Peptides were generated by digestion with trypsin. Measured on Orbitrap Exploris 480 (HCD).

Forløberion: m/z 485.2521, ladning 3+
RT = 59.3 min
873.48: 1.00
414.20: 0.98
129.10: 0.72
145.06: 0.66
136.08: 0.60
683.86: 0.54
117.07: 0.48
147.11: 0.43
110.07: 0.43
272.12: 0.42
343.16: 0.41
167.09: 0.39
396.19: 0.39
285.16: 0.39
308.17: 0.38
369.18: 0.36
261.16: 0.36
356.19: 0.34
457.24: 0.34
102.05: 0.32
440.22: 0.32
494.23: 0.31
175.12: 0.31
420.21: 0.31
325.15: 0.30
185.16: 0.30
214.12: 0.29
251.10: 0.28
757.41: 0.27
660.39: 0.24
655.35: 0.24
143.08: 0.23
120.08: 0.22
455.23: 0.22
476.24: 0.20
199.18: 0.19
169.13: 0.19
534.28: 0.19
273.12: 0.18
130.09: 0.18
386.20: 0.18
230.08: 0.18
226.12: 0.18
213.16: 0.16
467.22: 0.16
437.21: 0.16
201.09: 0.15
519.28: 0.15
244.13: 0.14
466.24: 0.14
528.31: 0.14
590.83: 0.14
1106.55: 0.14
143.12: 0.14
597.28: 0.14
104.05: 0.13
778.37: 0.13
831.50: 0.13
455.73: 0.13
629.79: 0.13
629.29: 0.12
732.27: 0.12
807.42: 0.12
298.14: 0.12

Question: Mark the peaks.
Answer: 147.11 [y1 +K], 261.16 [y2 +N], 528.31 [y5 +GPI], 873.48 [y8 +PFT], 534.28 [y9 2+ +H[Carbamidomethyl]], 590.83 [y10 2+ +L], 655.35 [y11 2+ +E], 683.86 [y12 2+ +G], 145.06 [b2 +SG], 129.10 [y1-H2O], 130.09 [y1-NH3], 244.13 [y2-NH3], 369.18 [b4-H2O], 117.07 [a2], 437.21 [int ELH[Carbamidomethyl]], 494.23 [int GELH[Carbamidomethyl]], 102.05 [immonium E], 110.07 [immonium H], 120.08 [immonium F]

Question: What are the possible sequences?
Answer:
1) SGELH[Carbamidomethyl]PFTGPINK (highly likely)

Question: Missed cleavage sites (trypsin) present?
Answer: Count: 0.